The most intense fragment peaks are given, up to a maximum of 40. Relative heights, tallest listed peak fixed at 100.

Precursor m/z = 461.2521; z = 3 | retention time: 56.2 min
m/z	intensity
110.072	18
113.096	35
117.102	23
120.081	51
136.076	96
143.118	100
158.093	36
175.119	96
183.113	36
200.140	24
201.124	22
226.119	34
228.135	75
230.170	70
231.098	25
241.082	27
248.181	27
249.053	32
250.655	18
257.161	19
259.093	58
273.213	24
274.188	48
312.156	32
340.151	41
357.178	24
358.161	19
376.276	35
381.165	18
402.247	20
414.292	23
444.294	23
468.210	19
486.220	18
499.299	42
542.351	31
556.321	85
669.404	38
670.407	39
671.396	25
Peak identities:
175.119 y1
274.188 y2
402.247 y3
499.299 y4
556.321 y5
669.404 y6
259.093 b2
358.161 b3
486.220 b4
158.093 y1-NH3
257.161 y2-NH3
241.082 b2-H2O
340.151 b3-H2O
468.210 b4-H2O
231.098 a2
357.178 internal-EVQ
Call: EEVQVQLGPQVR, 99%
Modified residues: none | Formula: C59H100N18O20 | Precursor error: -1.2 ppm | Bonds covered: 9 of 11 | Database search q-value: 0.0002 | Protein's organism: Drosophila melanogaster

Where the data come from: The material is from Drosophila melanogaster. Recorded for this sample: extract: iPOND streptavidin pull-down of EdU-labelled nascent chromatin; multiplexed conditions: EdU pulse and thymidine chase replicates. Proteins were digested with trypsin. Peptides were fragmented with HCD.